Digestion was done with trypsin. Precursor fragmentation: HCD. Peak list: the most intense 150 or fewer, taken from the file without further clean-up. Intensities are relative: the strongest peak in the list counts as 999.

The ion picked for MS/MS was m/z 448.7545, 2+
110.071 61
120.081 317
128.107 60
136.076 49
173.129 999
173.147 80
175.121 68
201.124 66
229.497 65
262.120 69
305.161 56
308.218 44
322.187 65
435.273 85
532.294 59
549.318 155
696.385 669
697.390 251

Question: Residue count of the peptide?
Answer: Residues: 7.

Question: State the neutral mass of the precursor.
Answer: 895.494 Da, calculated as (m/z − 1.00728) × 2.

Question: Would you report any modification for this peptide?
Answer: Modifications to report: none.

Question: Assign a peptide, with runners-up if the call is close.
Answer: SIFNLFR - 99%

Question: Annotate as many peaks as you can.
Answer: imm. F (120.081), a2 (173.129), y1 (175.121), b2 (201.124), int(FN) (262.120), y2-NH3 (305.161), y2 (322.187), y3 (435.273), y4-NH3 (532.294), y4 (549.318), y5 (696.385), y5 isotope (697.390)

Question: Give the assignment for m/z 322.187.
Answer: m/z 322.187 is labelled y2, which refers to the last 2 residues (FR), charge 1+.